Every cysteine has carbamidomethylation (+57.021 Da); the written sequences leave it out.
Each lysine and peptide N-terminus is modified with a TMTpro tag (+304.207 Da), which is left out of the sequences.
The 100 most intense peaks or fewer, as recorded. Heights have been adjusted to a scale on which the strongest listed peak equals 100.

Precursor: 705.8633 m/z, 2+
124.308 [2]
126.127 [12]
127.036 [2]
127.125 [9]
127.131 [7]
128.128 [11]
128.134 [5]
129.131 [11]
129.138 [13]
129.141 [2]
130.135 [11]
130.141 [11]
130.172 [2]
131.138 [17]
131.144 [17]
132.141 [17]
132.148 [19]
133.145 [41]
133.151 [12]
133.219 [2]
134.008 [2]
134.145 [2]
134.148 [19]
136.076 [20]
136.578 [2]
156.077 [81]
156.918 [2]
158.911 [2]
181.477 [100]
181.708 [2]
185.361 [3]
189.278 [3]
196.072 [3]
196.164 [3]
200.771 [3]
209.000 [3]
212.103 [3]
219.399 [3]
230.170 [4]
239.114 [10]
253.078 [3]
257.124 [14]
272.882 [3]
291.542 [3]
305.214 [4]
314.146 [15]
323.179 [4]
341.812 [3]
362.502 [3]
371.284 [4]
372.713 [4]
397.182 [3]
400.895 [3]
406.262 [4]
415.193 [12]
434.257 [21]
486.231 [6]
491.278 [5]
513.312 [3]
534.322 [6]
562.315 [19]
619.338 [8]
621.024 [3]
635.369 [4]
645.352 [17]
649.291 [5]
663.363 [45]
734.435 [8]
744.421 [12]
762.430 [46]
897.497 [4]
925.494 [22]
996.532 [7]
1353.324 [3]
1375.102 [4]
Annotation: 156.077 (y1); 257.124 (y2); 314.146 (y3); 415.193 (y4); 486.231 (y5); 649.291 (y6); 434.257 (b1); 491.278 (b2); 562.315 (b3); 663.363 (b4); 762.430 (b5); 925.494 (b6); 996.532 (b7); 239.114 (y2-H2O); 397.182 (y4-H2O); 645.352 (b4-H2O); 744.421 (b5-H2O); 406.262 (a1); 534.322 (a3); 635.369 (a4); 734.435 (a5); 897.497 (a6); 136.076 (Y immonium); 305.214 (cleaved tag); 126.127 (reporter ion); 127.125 (reporter ion); 127.131 (reporter ion); 128.128 (reporter ion); 128.134 (reporter ion); 129.131 (reporter ion); 129.138 (reporter ion); 129.141 (reporter ion); 130.135 (reporter ion); 130.141 (reporter ion); 131.138 (reporter ion); 131.144 (reporter ion); 132.141 (reporter ion); 132.148 (reporter ion); 133.145 (reporter ion); 133.151 (reporter ion); 134.145 (reporter ion); 134.148 (reporter ion)
Candidates, best first:
- EGATVYATGTH | confident, 99%
Modifications: only the fixed ones; Calculated mass: 1409.7111 Da; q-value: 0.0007; Termini: one end was not made by the enzyme

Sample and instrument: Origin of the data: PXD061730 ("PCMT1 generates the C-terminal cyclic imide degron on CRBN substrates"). The study's record names Homo sapiens and Mus musculus. Sample conditions: run type: fraction series; material: hippocampus; tmt channels: wild type and Crbn knockout mice (4 each); fraction: 14. enzyme=trypsin. For these measurements the instrument was Orbitrap Eclipse and fragmentation was done by HCD.